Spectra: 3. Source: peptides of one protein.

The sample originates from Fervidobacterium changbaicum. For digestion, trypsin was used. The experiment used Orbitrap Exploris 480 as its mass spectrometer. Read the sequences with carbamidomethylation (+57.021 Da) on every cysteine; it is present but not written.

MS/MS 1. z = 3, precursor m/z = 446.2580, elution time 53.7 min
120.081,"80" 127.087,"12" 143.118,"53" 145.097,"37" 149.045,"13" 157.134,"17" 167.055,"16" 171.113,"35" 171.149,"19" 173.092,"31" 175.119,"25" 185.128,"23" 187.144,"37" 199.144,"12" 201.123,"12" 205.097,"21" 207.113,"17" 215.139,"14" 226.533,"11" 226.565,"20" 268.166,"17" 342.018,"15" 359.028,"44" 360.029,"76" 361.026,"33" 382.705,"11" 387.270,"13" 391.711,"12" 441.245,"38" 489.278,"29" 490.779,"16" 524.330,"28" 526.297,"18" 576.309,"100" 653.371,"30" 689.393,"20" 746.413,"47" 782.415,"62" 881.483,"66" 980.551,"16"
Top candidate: ATIAVVEEHVLR, secure, 99%
Marked peaks:
120.081,"80"[unknown] 127.087,"12"[unknown] 143.118,"53"[unknown] 145.097,"37"[a2] 149.045,"13"[unknown] 157.134,"17"[unknown] 167.055,"16"[unknown] 171.113,"35"[unknown] 171.149,"19"[unknown] 173.092,"31"[b2] 175.119,"25"[y1] 185.128,"23"[unknown] 187.144,"37"[unknown] 199.144,"12"[unknown] 201.123,"12"[unknown] 205.097,"21"[unknown] 207.113,"17"[unknown] 215.139,"14"[unknown] 226.533,"11"[unknown] 226.565,"20"[unknown] 268.166,"17"[b3-H2O] 342.018,"15"[unknown] 359.028,"44"[unknown] 360.029,"76"[unknown] 361.026,"33"[unknown] 382.705,"11"[y6-H2O++] 387.270,"13"[y3] 391.711,"12"[y6++] 441.245,"38"[y7++] 489.278,"29"[unknown] 490.779,"16"[y8++] 524.330,"28"[y4] 526.297,"18"[y9++] 576.309,"100"[unknown] 653.371,"30"[y5] 689.393,"20"[unknown] 746.413,"47"[unknown] 782.415,"62"[y6] 881.483,"66"[y7] 980.551,"16"[y8]

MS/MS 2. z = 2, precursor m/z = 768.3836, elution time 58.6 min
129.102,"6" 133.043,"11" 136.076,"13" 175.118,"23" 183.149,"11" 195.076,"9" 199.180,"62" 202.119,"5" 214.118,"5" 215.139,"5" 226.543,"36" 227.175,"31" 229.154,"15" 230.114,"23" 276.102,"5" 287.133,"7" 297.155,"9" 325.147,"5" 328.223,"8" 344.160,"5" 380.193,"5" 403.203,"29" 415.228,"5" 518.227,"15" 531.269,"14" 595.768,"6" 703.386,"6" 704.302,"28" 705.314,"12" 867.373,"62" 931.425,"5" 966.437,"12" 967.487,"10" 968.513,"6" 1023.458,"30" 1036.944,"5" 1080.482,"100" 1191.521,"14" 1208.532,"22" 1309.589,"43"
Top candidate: LITQGGVYWDNNR, secure, 99%
Marked peaks:
129.102,"6"[unknown] 133.043,"11"[unknown] 136.076,"13"[Y immonium] 175.118,"23"[y1] 183.149,"11"[unknown] 195.076,"9"[unknown] 199.180,"62"[a2] 202.119,"5"[internal TQ-CO] 214.118,"5"[internal GGV] 215.139,"5"[internal IT] 226.543,"36"[unknown] 227.175,"31"[b2] 229.154,"15"[unknown] 230.114,"23"[internal TQ] 276.102,"5"[unknown] 287.133,"7"[internal TQG] 297.155,"9"[unknown] 325.147,"5"[unknown] 328.223,"8"[b3] 344.160,"5"[unknown] 380.193,"5"[unknown] 403.203,"29"[y3] 415.228,"5"[unknown] 518.227,"15"[y4] 531.269,"14"[unknown] 595.768,"6"[y10-H2O++] 703.386,"6"[unknown] 704.302,"28"[y5] 705.314,"12"[unknown] 867.373,"62"[y6] 931.425,"5"[unknown] 966.437,"12"[y7] 967.487,"10"[unknown] 968.513,"6"[unknown] 1023.458,"30"[y8] 1036.944,"5"[unknown] 1080.482,"100"[y9] 1191.521,"14"[y10-NH3] 1208.532,"22"[y10] 1309.589,"43"[y11]

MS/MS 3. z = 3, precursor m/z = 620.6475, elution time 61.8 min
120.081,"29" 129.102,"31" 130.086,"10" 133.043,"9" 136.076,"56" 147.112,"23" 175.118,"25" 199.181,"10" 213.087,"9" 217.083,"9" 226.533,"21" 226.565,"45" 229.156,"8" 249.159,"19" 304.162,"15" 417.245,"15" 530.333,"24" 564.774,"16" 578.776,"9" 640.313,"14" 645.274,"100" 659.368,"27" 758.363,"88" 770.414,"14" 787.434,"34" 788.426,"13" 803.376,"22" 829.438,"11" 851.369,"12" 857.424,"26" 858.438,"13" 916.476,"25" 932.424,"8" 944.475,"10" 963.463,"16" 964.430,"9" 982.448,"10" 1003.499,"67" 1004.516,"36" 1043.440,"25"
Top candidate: RNCVDLVSEQELLER, secure, 99%
Marked peaks:
120.081,"29"[unknown] 129.102,"31"[unknown] 130.086,"10"[unknown] 133.043,"9"[C(cam) immonium] 136.076,"56"[unknown] 147.112,"23"[unknown] 175.118,"25"[y1] 199.181,"10"[unknown] 213.087,"9"[unknown] 217.083,"9"[internal SE] 226.533,"21"[unknown] 226.565,"45"[unknown] 229.156,"8"[unknown] 249.159,"19"[unknown] 304.162,"15"[y2] 417.245,"15"[y3] 530.333,"24"[y4] 564.774,"16"[unknown] 578.776,"9"[unknown] 640.313,"14"[unknown] 645.274,"100"[b5] 659.368,"27"[y5] 758.363,"88"[b6] 770.414,"14"[y6-NH3] 787.434,"34"[y6] 788.426,"13"[unknown] 803.376,"22"[unknown] 829.438,"11"[a7] 851.369,"12"[unknown] 857.424,"26"[b7] 858.438,"13"[unknown] 916.476,"25"[y7] 932.424,"8"[unknown] 944.475,"10"[b8] 963.463,"16"[unknown] 964.430,"9"[unknown] 982.448,"10"[unknown] 1003.499,"67"[y8] 1004.516,"36"[unknown] 1043.440,"25"[unknown]

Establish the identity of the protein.
Tyrosine--tRNA ligase (tyrS, A0ABX5QT31).

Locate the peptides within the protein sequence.
RNCVDLVSEQELLER (17-31), LITQGGVYWDNNR (360-372), ATIAVVEEHVLR (378-389).

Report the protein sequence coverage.
Coverage 10% (40/404 residues).